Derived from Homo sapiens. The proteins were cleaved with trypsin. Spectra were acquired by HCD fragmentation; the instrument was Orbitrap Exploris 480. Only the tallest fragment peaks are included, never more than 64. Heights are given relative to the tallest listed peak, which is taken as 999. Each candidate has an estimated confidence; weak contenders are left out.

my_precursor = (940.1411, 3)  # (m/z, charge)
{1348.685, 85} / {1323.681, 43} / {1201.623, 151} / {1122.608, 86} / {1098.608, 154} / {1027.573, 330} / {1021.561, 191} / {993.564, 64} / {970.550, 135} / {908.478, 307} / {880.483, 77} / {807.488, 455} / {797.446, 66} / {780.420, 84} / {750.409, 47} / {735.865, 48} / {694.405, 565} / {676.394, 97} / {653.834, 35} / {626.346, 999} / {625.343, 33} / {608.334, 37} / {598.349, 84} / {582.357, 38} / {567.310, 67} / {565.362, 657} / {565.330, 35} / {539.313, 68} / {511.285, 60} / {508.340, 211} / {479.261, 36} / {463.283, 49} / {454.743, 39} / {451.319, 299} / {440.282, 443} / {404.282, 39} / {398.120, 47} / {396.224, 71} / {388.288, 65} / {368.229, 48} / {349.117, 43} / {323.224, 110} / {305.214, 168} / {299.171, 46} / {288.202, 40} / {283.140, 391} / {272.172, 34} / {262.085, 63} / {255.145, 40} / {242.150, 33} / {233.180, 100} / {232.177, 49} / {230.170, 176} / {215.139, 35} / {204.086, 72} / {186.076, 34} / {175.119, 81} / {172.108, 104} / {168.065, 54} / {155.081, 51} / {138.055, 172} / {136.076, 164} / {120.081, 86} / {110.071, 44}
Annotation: y1 (451.319); y2 (508.340); y3 (565.362); y4 (694.405); y5 (807.488); y6 (970.550); y7 (1027.573); y8 (1098.608); y9 (1201.623); y10 (1348.685); b2 (463.283); b3 (626.346); b5 (780.420); b6 (908.478); b7 (1021.561); b8 (1122.608); b10 (1323.681); y4-H2O (676.394); b3-H2O (608.334); a3 (598.349); a6 (880.483); a7 (993.564); int PG (155.081); int IT (215.139); int QI (242.150); int NM[+15.9949] (262.085); int PGQ (283.140); int GQI (299.171); int SNM[+15.9949] (349.117); int PGQI (396.224); int M[+15.9949]FC (398.120); F immonium (120.081); Y immonium (136.076); whole tag (305.214)
Best match: [+304.2071]-SAYPGQITSNM[+15.9949]FCAGYLEGGK[+304.2071]
Certainty: very high, 99%
Calculated mass: 2817.3963 Da
Precursor mass error: +1.8 ppm
Share of listed intensity explained: 74%
Bond coverage: 17 of 20
Protein's organism: Bos taurus
Precursor neutral mass: 2817.401 Da
Order not shown by the fragments: S1-A2, P4-G5, S9-N10